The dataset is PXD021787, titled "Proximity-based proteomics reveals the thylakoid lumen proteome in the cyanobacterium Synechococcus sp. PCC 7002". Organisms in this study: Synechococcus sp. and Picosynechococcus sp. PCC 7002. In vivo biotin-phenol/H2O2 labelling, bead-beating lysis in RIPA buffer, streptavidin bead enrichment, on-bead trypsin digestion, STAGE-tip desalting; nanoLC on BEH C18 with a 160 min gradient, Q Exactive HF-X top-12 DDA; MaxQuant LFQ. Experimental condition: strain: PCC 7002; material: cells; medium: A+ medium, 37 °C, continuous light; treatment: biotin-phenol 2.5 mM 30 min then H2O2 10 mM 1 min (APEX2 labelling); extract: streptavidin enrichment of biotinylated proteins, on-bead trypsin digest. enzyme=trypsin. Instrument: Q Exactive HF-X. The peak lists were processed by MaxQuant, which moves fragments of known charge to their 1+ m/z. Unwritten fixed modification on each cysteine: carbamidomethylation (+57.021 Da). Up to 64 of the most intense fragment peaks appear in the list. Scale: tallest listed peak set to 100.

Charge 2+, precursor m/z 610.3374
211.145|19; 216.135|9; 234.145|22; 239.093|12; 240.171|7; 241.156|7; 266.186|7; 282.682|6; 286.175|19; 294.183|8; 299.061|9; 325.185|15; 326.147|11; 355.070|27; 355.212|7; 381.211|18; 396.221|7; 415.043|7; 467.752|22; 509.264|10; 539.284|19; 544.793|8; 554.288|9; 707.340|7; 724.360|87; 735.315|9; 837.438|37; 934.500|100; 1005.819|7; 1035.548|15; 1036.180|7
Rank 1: LATPINASAFSK (confidence 99%)
PTMs: none
Monoisotopic mass: 1218.6608 Da
Precursor mass error: -0.5 ppm
Backbone bonds with an ion: 7 of 11
Protein: Photosystem I reaction center subunit XI (psaL, Q54753)
Residues: 15-26
Observed mass: 1218.660 Da
Peptide ends: one end was not made by the enzyme
Order taken from the database: L1-A2, N6-A7, S8-A9, S11-K12
Peak annotations:
934.500  y9
724.360  y7
837.438  y8
467.752  y9(2+)
234.145  y2
539.284  y5
211.145  internal PI
286.175  b3
381.211  y3
1035.548  y10
325.185  internal PIN
509.264  y10-H2O(2+)
216.135  y2-H2O
554.288  internal PINASA
544.793  y11-H2O(2+)
396.221  internal PINA
707.340  y7-NH3